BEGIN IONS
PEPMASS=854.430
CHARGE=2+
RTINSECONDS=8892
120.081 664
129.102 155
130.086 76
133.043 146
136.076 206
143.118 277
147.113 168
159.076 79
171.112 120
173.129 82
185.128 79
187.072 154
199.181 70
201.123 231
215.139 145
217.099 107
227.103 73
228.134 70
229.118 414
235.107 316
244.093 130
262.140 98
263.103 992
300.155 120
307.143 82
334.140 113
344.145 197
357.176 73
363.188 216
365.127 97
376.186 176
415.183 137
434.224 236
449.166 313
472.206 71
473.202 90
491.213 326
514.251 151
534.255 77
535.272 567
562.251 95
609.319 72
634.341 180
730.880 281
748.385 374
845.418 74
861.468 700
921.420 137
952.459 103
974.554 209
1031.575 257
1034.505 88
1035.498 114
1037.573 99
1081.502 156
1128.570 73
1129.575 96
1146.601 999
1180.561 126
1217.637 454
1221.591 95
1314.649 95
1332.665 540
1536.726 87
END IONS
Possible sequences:
  FDIDAN[+0.9840]GILNVTATDK - firm
Mods: deamidation on N6 | Intensity explained: 78%
Peaks accounted for:
120.081 → imm F
129.102 → y1-H2O
130.086 → y1-NH3
143.118 → internal GI-CO
147.113 → y1
159.076 → internal DA-CO
171.112 → internal GI
173.129 → internal VT-CO
187.072 → internal DA
201.123 → internal VT
228.134 → internal LN
229.118 → internal DI
235.107 → a2
244.093 → internal AN[+0.9840]G
262.140 → y2
263.103 → b2
300.155 → internal IDA
344.145 → internal DID
357.176 → internal AN[+0.9840]GI
363.188 → y3
376.186 → b3
415.183 → internal DIDA
434.224 → y4
473.202 → b4-H2O
491.213 → b4
534.255 → a5
535.272 → y5
562.251 → b5
609.319 → y12++
634.341 → y6
748.385 → y7
845.418 → precursor-H2O++
861.468 → y8
974.554 → y9
1031.575 → y10
1129.575 → y11-NH3
1146.601 → y11
1217.637 → y12
1314.649 → y13-H2O
1332.665 → y13

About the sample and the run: The sample was prepared from Homo sapiens. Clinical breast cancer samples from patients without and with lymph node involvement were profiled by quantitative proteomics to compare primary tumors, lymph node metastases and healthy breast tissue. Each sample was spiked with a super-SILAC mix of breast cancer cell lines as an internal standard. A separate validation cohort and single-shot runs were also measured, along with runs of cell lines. Fragmentation type: HCD.